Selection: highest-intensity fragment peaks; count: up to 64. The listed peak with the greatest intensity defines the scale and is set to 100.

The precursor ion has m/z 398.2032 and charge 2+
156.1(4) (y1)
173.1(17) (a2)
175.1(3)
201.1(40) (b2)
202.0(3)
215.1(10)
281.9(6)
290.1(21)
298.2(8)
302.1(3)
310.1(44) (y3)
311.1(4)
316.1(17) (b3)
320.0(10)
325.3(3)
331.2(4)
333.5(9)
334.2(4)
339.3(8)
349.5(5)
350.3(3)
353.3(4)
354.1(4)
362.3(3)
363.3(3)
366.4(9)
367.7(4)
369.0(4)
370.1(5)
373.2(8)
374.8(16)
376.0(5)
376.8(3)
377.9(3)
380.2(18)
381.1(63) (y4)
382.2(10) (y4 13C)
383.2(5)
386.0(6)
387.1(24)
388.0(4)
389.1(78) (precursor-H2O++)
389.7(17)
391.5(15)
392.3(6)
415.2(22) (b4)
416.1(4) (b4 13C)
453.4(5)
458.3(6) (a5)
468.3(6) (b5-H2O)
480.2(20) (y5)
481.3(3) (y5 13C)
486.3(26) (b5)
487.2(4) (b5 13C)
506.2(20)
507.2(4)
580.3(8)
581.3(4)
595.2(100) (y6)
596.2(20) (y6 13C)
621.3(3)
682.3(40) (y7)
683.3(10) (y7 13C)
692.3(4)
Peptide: ISDVAGPH (prob. 99%)
Formula: C34H54N10O12
Precursor mass error: -0.5 ppm
Explained intensity: 63%
Neutral mass: 794.392 Da
Order not shown by the fragments: G6-P7

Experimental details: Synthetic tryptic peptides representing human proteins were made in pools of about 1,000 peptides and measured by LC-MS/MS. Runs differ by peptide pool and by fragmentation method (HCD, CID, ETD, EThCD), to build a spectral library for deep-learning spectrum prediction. The sample: run type: standard; material: synthetic tryptic peptide pool. MS/MS on Orbitrap Fusion ETD, fragmentation by CID. Expect fragment mass errors of up to 0.5 m/z. These are synthetic peptides, not a digest.